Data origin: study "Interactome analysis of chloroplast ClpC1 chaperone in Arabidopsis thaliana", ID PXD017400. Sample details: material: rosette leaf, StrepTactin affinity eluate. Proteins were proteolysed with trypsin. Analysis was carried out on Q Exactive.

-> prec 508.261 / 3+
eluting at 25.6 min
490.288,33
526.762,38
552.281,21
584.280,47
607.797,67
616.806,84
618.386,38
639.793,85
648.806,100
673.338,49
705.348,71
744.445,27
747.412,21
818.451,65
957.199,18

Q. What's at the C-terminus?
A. Arginine, symbol R.

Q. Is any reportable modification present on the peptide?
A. Yes, the following: oxidation on M6.

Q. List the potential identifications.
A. LLEDSM[+15.9949]AEKMLAR 99%

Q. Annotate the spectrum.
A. 648.806 [y11++], 639.793 [y11-H2O++], 616.806 [y11-CH4SO++], 705.348 [y12++], 818.451 [y7+], 584.280 [y10++], 618.386 [y5+], 526.762 [y9++], 490.288 [y4+], 747.412 [y6+], 552.281 [y10-CH4SO++]

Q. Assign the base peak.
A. The ion at m/z 648.806 is y11++, corresponding to the last 11 residues (EDSMAEKMLAR), charge 2+.

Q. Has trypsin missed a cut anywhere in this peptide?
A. Missed cleavage count: 1; located after K9.

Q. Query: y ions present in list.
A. y4, y5, y6, y7, y9, y10, y11 and y12.

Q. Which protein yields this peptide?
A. Chaperone protein ClpC1, chloroplastic (CLPC1, Q9FI56), residues 875 to 887; it is shared, with other genes numbering 1.